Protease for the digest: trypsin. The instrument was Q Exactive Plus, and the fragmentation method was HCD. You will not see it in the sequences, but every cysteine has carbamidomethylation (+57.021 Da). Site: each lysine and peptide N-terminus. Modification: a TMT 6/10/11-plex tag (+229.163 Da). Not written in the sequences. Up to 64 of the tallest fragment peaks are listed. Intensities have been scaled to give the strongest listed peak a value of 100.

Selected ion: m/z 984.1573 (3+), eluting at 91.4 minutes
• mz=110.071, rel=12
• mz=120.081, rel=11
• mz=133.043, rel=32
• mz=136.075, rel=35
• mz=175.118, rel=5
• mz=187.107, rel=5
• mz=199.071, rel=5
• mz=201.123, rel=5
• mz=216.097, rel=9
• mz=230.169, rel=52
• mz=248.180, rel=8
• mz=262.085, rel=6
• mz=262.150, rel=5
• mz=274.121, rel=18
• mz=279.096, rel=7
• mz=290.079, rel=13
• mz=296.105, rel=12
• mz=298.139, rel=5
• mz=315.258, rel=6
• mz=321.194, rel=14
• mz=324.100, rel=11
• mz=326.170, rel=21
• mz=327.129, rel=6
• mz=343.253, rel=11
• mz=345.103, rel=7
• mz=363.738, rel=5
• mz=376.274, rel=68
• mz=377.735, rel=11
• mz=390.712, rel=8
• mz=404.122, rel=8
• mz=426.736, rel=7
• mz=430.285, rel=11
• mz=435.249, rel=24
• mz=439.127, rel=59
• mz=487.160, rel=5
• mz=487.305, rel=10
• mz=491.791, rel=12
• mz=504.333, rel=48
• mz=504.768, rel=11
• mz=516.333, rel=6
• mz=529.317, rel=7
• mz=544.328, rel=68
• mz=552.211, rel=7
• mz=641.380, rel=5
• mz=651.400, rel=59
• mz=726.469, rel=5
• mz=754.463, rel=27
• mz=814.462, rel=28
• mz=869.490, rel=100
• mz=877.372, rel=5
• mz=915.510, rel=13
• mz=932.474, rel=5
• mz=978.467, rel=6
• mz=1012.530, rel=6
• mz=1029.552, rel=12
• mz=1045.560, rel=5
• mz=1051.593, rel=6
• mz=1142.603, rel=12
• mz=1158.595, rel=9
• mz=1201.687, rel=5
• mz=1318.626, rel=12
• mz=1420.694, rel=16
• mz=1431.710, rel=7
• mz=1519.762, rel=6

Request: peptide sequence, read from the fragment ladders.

The precursor at m/z 984.1573 with charge 3+ has a neutral mass of 2949.450 Da.

y series, read from the C-terminus, beginning at water plus a proton (19.018):
y1 376.274: +357.256 = K(+229.16)
y2 504.333: +128.059 = Q
y3 651.400: +147.067 = F
y4 814.462: +163.062 = Y
y5 915.510: +101.048 = T
y6 1029.552: +114.042 = N
y7 1158.595: +129.043 = E
y8 1318.626: +160.031 = C(+57.02)
y9 1431.710: +113.084 = L/I
MH+ minus the last y ion: 1518.75 = residues left unassigned

Reading from the N-terminal end, the b series starts at a proton (1.007):
b1 343.253: +342.246 = L/I with the terminal +229.16
b2 430.285: +87.032 = S
b3 544.328: +114.043 = N
b4 641.380: +97.052 = P
b5 754.463: +113.083 = L/I
b6 869.490: +115.027 = D
b8 1142.603: +273.113 = maybe C(+57.02) + L/I, or S + W; order not shown
b10 1420.694: +278.091 = maybe D + Y, or F + M, or M + M(+15.99); order not shown
b11 1519.762: +99.068 = V

So far the sequence reads LSNPLD<273.113><278.091>VLCENTYFQK, with masses in place of the unread parts. L = Leu or Ile.

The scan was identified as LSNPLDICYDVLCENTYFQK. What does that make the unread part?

IC[Carbamidomethyl] accounts for the 273.113 gap (calc. 273.115).
YD accounts for the 278.091 gap (calc. 278.090).
Peptide mass: 2949.466 Da (calculated).

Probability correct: 99%
Annotation: [(120.08, "immonium F"), (133.04, "immonium C(cam)"), (136.08, "immonium Y"), (216.10, "internal NT"), (230.17, "intact tag"), (262.09, "internal CE-CO"), (274.12, "internal IC"), (279.10, "internal YD"), (290.08, "internal CE"), (296.11, "internal CY-CO"), (315.26, "a1+"), (324.10, "internal CY"), (326.17, "internal PLD"), (343.25, "b1+"), (376.27, "y1+"), (404.12, "internal CEN"), (430.29, "b2+"), (439.13, "internal CYD"), (487.31, "y2-NH3+"), (504.33, "y2+"), (516.33, "a3+"), (544.33, "b3+"), (552.21, "internal DICY"), (641.38, "b4+"), (651.40, "y3+"), (726.47, "a5+"), (754.46, "b5+"), (814.46, "y4+"), (869.49, "b6+"), (915.51, "y5+"), (1012.53, "y6-NH3+"), (1029.55, "y6+"), (1142.60, "b8+"), (1158.60, "y7+"), (1318.63, "y8+"), (1420.69, "b10+"), (1431.71, "y9+"), (1519.76, "b11+")]